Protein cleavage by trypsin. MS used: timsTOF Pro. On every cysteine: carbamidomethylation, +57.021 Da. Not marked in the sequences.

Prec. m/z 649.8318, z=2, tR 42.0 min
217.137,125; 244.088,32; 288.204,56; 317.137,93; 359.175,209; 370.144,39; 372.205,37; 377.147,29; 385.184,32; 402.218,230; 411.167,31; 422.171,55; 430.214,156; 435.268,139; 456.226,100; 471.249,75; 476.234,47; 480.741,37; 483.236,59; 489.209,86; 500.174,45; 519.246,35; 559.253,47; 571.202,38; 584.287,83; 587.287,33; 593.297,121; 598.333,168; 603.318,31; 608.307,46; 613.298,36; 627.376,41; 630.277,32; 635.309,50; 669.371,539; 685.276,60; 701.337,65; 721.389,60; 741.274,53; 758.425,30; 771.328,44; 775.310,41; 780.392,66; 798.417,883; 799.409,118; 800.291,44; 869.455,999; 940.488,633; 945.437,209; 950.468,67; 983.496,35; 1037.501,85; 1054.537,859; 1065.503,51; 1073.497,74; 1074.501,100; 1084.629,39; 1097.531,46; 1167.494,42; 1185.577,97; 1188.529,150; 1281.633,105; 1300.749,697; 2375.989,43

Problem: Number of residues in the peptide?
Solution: Its length is 11 residues.

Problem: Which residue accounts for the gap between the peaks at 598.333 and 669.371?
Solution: The step is 71.038; alanine (A) has residue mass 71.037 and matches it.

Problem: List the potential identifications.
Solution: LMNAAEAYFLR
Probability correct: 99%

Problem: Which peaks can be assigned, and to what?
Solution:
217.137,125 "a2"; 244.088,32 "n/a"; 288.204,56 "y2"; 317.137,93 "n/a"; 359.175,209 "b3"; 370.144,39 "n/a"; 372.205,37 "n/a"; 377.147,29 "n/a"; 385.184,32 "n/a"; 402.218,230 "a4"; 411.167,31 "n/a"; 422.171,55 "n/a"; 430.214,156 "b4"; 435.268,139 "y3"; 456.226,100 "n/a"; 471.249,75 "n/a"; 476.234,47 "n/a"; 480.741,37 "n/a"; 483.236,59 "b5-H2O"; 489.209,86 "n/a"; 500.174,45 "n/a"; 519.246,35 "n/a"; 559.253,47 "n/a"; 571.202,38 "n/a"; 584.287,83 "y10-H2O^2+"; 587.287,33 "n/a"; 593.297,121 "y10^2+"; 598.333,168 "y4"; 603.318,31 "n/a"; 608.307,46 "n/a"; 613.298,36 "n/a"; 627.376,41 "n/a"; 630.277,32 "n/a"; 635.309,50 "n/a"; 669.371,539 "y5"; 685.276,60 "n/a"; 701.337,65 "b7"; 721.389,60 "n/a"; 741.274,53 "n/a"; 758.425,30 "n/a"; 771.328,44 "n/a"; 775.310,41 "n/a"; 780.392,66 "y6-H2O"; 798.417,883 "y6"; 799.409,118 "n/a"; 800.291,44 "n/a"; 869.455,999 "y7"; 940.488,633 "y8"; 945.437,209 "n/a"; 950.468,67 "n/a"; 983.496,35 "n/a"; 1037.501,85 "y9-NH3"; 1054.537,859 "y9"; 1065.503,51 "n/a"; 1073.497,74 "n/a"; 1074.501,100 "n/a"; 1084.629,39 "n/a"; 1097.531,46 "n/a"; 1167.494,42 "n/a"; 1185.577,97 "y10"; 1188.529,150 "n/a"; 1281.633,105 "n/a"; 1300.749,697 "n/a"; 2375.989,43 "n/a"

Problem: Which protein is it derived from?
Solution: Susd and RagB outer membrane lipoprotein (SAMN05444388_10227, A0A1M5IBB6), residues 347 to 357.